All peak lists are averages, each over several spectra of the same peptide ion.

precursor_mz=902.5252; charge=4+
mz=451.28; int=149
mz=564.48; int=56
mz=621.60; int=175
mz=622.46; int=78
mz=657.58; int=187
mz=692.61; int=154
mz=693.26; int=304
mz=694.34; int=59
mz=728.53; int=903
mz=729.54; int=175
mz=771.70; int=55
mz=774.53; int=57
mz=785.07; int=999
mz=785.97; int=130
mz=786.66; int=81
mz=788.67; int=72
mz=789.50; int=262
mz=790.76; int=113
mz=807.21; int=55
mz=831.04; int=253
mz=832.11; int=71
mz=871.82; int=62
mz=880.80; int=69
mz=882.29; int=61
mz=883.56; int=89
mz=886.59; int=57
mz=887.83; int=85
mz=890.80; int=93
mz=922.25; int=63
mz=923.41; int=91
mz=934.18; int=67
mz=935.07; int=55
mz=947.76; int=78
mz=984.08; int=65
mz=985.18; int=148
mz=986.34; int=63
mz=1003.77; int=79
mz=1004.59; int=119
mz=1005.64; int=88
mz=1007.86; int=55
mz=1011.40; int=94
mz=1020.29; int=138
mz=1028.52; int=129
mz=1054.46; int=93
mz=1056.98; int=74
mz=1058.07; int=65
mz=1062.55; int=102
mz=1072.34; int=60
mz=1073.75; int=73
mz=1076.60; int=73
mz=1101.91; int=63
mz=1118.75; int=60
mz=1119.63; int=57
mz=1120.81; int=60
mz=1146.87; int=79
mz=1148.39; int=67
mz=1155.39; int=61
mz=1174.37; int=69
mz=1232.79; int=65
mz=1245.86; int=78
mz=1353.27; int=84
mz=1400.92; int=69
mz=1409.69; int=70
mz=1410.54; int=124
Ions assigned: y1 = 451.28 | y2 = 564.48 | y3 or b9++ = 621.60 | b10++ = 657.58 | b11++ = 693.26 | b12++ = 728.53 | b13++ = 785.07 | y5 = 789.50 | y16++ = 922.25 | b18++ = 1003.77 | y7 = 1004.59 | y7 isotope = 1005.64 | y18++ = 1020.29 | b19++ = 1054.46 | y19++ = 1076.60 | b23++ = 1245.86 | b25++ = 1353.27 | b26++ = 1409.69
Likeliest peptide: (itraq8)-RPQEVGAAEAAALPVAGLTALQALTNPAGLK(itraq8) [high]
Elemental formula: C146[13C]14H272N44[15N]2O47
Matched intensity: 50%
Bond coverage: 13 of 30

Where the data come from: organism=Arabidopsis thaliana. Fragmented using CID. MS2 resolution: low (0.5 m/z tolerance).